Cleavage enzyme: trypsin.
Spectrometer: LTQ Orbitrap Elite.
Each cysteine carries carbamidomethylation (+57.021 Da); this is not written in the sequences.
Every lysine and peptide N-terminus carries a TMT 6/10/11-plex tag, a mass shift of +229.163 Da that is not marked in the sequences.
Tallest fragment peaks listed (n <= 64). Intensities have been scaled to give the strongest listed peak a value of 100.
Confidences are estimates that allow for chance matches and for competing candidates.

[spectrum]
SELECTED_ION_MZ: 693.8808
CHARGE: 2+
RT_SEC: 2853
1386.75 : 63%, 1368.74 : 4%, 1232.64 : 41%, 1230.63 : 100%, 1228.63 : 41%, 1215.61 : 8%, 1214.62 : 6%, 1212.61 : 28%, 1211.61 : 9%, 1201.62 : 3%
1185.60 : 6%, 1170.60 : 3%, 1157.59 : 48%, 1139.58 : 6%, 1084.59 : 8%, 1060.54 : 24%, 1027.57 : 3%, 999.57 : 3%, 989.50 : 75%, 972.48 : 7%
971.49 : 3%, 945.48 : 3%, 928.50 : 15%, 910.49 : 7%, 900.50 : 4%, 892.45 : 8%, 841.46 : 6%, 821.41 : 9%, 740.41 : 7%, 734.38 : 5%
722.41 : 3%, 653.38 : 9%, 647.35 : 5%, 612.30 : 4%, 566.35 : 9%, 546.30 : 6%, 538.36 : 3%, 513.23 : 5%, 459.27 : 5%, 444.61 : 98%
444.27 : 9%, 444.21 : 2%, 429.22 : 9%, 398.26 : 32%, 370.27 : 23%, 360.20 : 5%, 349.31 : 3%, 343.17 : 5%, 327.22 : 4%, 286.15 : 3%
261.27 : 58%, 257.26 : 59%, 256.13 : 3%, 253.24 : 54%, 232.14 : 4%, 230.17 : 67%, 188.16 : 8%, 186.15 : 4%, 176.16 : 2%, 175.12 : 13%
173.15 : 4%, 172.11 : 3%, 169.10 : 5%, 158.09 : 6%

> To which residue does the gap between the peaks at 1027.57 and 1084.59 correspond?
The peaks are 57.02 apart, matching glycine (G) with residue mass 57.02.

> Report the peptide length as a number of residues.
13 residues.

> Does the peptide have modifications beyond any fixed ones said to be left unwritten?
Negative.

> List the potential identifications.
PAPASSTSVGAGR - firm, 99%

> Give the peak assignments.
989.50 y11 | 230.17 intact tag | 1386.75 parent | 398.26 b2 | 1060.54 y12 | 370.27 a2 | 928.50 b8 | 175.12 y1 | 821.41 y9 | 566.35 b4 | 653.38 b5 | 892.45 y10 | 1084.59 b10 | 972.48 y11-NH3 | 740.41 b6 | 910.49 b8-H2O | 546.30 y6 | 158.09 y1-NH3 | 841.46 b7 | 734.38 y8 | 360.20 y4 | 459.27 y5 | 343.17 y4-NH3 | 647.35 y7 | 327.22 b1 | 900.50 a8 | 232.14 y2 | 256.13 int. PAS | 971.49 y11-H2O | 286.15 y3-NH3 | 1027.57 b9 | 999.57 a9 | 538.36 a4 | 722.41 b6-H2O | 444.21 int. PASST

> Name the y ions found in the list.
y1, y2, y4, y5, y6, y7, y8, y9, y10, y11 and y12.

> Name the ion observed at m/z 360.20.
That's y4 at m/z 360.20, in other words the last 4 residues (GAGR), charge 1+.

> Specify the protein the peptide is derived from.
Protein transport protein SEC61 subunit beta (MGAL_10B027958, A0A8B6HF43), residues 2 to 14.